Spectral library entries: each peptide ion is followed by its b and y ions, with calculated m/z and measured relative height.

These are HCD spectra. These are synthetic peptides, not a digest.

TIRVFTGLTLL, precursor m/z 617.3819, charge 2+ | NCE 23
m/z 132.102 intensité 7 (y1); m/z 215.139 intensité 23 (b2); m/z 245.186 intensité 54 (y2); m/z 346.234 intensité 14 (y3); m/z 371.240 intensité 5 (b3); m/z 388.227 intensité 1 (b7^2);
m/z 444.769 intensité 11 (b8^2); m/z 459.318 intensité 1 (y4); m/z 470.309 intensité 2 (b4); m/z 495.293 intensité 56 (b9^2); m/z 516.339 intensité 2 (y5); m/z 551.835 intensité 16 (b10^2);
m/z 617.377 intensité 19 (b5); m/z 617.387 intensité 19 (y6); m/z 718.425 intensité 8 (b6); m/z 775.446 intensité 6 (b7); m/z 863.524 intensité 1 (y8); m/z 888.530 intensité 41 (b8);
m/z 989.578 intensité 100 (b9); m/z 1019.625 intensité 3 (y9); m/z 1102.662 intensité 17 (b10)

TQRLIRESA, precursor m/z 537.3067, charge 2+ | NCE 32
m/z 177.087 intensité 48 (y2); m/z 230.114 intensité 55 (b2); m/z 306.130 intensité 6 (y3); m/z 384.746 intensité 64 (b6^2); m/z 386.215 intensité 34 (b3); m/z 422.754 intensité 25 (y7^2);
m/z 449.267 intensité 53 (b7^2); m/z 462.231 intensité 39 (y4); m/z 486.783 intensité 28 (y8^2); m/z 492.783 intensité 43 (b8^2); m/z 499.299 intensité 19 (b4); m/z 575.315 intensité 45 (y5);
m/z 612.383 intensité 55 (b5); m/z 688.399 intensité 100 (y6)

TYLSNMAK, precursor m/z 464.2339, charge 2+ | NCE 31
m/z 147.113 intensité 6 (y1); m/z 218.150 intensité 9 (y2); m/z 265.118 intensité 26 (b2); m/z 349.190 intensité 8 (y3); m/z 378.202 intensité 1 (b3); m/z 413.710 intensité 1 (y7^2);
m/z 463.233 intensité 6 (y4); m/z 550.265 intensité 42 (y5); m/z 663.349 intensité 100 (y6); m/z 826.413 intensité 12 (y7)

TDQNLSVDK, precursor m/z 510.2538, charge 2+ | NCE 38
m/z 147.113 intensité 50 (y1); m/z 217.082 intensité 53 (b2); m/z 262.140 intensité 93 (y2); m/z 345.140 intensité 16 (b3); m/z 361.208 intensité 46 (y3); m/z 448.240 intensité 100 (y4);
m/z 459.183 intensité 5 (b4); m/z 561.324 intensité 46 (y5); m/z 675.367 intensité 60 (y6); m/z 803.426 intensité 28 (y7); m/z 918.453 intensité 22 (y8)

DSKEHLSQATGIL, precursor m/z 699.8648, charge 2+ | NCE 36
m/z 132.102 intensité 69 (y1); m/z 203.066 intensité 39 (b2); m/z 245.186 intensité 71 (y2); m/z 302.207 intensité 6 (y3); m/z 331.161 intensité 11 (b3); m/z 355.677 intensité 14 (b6^2);
m/z 399.193 intensité 21 (b7^2); m/z 403.255 intensité 7 (y4); m/z 460.204 intensité 42 (b4); m/z 463.222 intensité 59 (b8^2); m/z 498.741 intensité 46 (b9^2); m/z 549.265 intensité 20 (b10^2);
m/z 577.775 intensité 83 (b11^2); m/z 597.263 intensité 81 (b5); m/z 634.318 intensité 4 (b12^2); m/z 710.347 intensité 93 (b6); m/z 797.379 intensité 43 (b7); m/z 925.437 intensité 44 (b8);
m/z 996.474 intensité 39 (b9); m/z 1097.522 intensité 15 (b10); m/z 1154.544 intensité 100 (b11); m/z 1267.628 intensité 8 (b12)

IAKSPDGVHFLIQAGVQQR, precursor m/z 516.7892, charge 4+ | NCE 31
m/z 175.119 intensité 17 (y1); m/z 185.128 intensité 15 (b2); m/z 216.122 intensité 6 (y3^2); m/z 249.158 intensité 3 (b5^2); m/z 265.656 intensité 6 (y4^2); m/z 294.167 intensité 4 (y5^2);
m/z 303.178 intensité 20 (y2); m/z 313.223 intensité 4 (b3); m/z 329.685 intensité 5 (y6^2); m/z 351.522 intensité 3 (b10^3); m/z 384.716 intensité 9 (b8^2); m/z 389.217 intensité 8 (b11^3);
m/z 393.714 intensité 2 (y7^2); m/z 400.255 intensité 10 (b4); m/z 426.912 intensité 3 (b12^3); m/z 431.236 intensité 100 (y3); m/z 450.257 intensité 2 (y8^2); m/z 453.246 intensité 20 (b9^2);
m/z 469.598 intensité 9 (b13^3); m/z 493.277 intensité 4 (b14^3); m/z 512.284 intensité 2 (b15^3); m/z 526.780 intensité 37 (b10^2); m/z 530.305 intensité 30 (y4); m/z 583.322 intensité 73 (b11^2);
m/z 587.326 intensité 73 (y5); m/z 612.335 intensité 7 (b6); m/z 639.864 intensité 64 (b12^2); m/z 658.363 intensité 61 (y6); m/z 669.357 intensité 5 (b7); m/z 703.893 intensité 28 (b13^2);
m/z 726.907 intensité 5 (y13^2); m/z 739.412 intensité 5 (b14^2); m/z 767.922 intensité 13 (b15^2); m/z 768.425 intensité 16 (b8); m/z 786.422 intensité 4 (y7); m/z 1165.636 intensité 3 (b11)

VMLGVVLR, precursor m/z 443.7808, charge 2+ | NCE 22
m/z 175.119 intensité 1 (y1); m/z 231.116 intensité 45 (b2); m/z 288.203 intensité 2 (y2); m/z 328.726 intensité 8 (y6^2); m/z 344.200 intensité 7 (b3); m/z 387.271 intensité 8 (y3);
m/z 394.247 intensité 5 (y7^2); m/z 401.222 intensité 2 (b4); m/z 486.340 intensité 5 (y4); m/z 500.290 intensité 2 (b5); m/z 543.361 intensité 46 (y5); m/z 599.359 intensité 1 (b6);
m/z 656.445 intensité 100 (y6); m/z 787.486 intensité 12 (y7)

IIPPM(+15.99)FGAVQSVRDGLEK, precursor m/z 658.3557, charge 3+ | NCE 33
m/z 147.113 intensité 35 (y1); m/z 227.175 intensité 24 (b2); m/z 276.155 intensité 11 (y2); m/z 446.261 intensité 16 (y4); m/z 516.278 intensité 6 (y9^2); m/z 565.812 intensité 5 (y10^2);
m/z 629.841 intensité 11 (y12^2); m/z 703.375 intensité 32 (y13^2); m/z 717.389 intensité 8 (y6); m/z 776.893 intensité 17 (y14^2); m/z 825.419 intensité 43 (y15^2); m/z 873.946 intensité 100 (y16^2);
m/z 903.489 intensité 14 (y8); m/z 1031.548 intensité 11 (y9); m/z 1130.616 intensité 8 (y10); m/z 1405.743 intensité 9 (y13)